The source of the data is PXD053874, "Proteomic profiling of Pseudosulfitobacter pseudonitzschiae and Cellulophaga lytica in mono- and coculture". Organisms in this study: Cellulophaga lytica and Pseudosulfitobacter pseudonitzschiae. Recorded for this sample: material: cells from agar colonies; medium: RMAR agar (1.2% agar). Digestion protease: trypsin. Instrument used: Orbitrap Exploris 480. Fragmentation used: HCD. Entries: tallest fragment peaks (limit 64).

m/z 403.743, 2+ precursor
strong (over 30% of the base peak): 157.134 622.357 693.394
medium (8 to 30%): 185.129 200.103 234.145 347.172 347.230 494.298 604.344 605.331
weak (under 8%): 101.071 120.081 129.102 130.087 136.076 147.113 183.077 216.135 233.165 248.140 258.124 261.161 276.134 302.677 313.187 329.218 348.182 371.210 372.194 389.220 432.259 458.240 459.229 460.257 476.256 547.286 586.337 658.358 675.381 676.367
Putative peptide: IAQFISK
Confidence: 0.99
Backbone bonds with an ion: 6 of 6 | Precursor neutral mass: 805.471 Da
Peaks accounted for: Imm-Q at 101.07, Imm-F at 120.08, y1-18 at 129.10, y1-17 at 130.09, y1 at 147.11, a2 at 157.13, b2 at 185.13, int AQ at 200.10, y2-18 at 216.14, int FI-28 at 233.17, y2 at 234.15, int QF-28 at 248.14, int FI at 261.16, int QF at 276.13, y5-18^2+ at 302.68, b3 at 313.19, y3-18 at 329.22, int AQF at 347.17, y3 at 347.23, int QFI at 389.22, a4 at 432.26, b4 at 460.26, y4 at 494.30, y5-18 at 604.34, y5-17 at 605.33, y5 at 622.36, y6-18 at 675.38, y6-17 at 676.37, y6 at 693.39